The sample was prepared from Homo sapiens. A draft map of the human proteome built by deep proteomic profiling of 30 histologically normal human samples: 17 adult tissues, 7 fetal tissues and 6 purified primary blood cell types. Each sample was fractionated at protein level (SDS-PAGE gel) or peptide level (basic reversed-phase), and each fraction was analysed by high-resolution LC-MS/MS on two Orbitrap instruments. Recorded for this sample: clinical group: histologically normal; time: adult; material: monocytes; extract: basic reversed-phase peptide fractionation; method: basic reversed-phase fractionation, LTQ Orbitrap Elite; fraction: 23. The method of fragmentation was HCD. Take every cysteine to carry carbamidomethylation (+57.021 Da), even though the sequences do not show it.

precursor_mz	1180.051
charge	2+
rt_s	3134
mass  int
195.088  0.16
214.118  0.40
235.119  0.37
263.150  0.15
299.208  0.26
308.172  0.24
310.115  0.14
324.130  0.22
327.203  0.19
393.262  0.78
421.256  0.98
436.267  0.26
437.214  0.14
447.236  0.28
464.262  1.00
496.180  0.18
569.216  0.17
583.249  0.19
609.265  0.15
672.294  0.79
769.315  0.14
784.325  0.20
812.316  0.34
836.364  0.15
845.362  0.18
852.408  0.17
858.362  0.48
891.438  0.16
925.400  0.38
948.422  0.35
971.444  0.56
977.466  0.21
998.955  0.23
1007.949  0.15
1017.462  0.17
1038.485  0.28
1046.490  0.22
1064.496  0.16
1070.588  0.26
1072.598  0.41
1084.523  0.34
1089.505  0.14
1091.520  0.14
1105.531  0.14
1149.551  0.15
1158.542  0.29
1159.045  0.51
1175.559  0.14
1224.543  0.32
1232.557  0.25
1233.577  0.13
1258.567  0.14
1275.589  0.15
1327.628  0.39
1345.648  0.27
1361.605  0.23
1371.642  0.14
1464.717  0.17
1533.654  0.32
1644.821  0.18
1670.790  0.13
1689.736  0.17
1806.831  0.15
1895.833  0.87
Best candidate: [Carbamyl]-LGIHPSSCHGWILGEHGDSSVA
Confidence: good, 90%
Runners-up: -
Mods: carbamylation on the N-terminus; Elemental formula: C101H151N31O33S; Monoisotopic mass: 2358.0811 Da; Source protein: L-lactate dehydrogenase B chain (LDHB, P07195); Residues: 179-200; Organism: Homo sapiens; Precursor neutral mass: 2358.087 Da
Matched peaks:
m/z 672.29: y7
m/z 858.36: y9
m/z 971.44: y10
m/z 1084.52: y11
m/z 1327.63: y13
m/z 1895.83: y18
m/z 948.42: y18(2+)
m/z 214.12: b2
m/z 327.20: b3
m/z 464.26: b4
m/z 998.96: b18(2+)
m/z 1007.95: y19-H2O(2+)
m/z 1064.50: y20-H2O(2+)
m/z 299.21: a3
m/z 436.27: a4
m/z 308.17: internal GIH
m/z 310.12: internal HGD
m/z 324.13: internal GEH
m/z 437.21: internal LGEH
m/z 569.22: internal PSSCH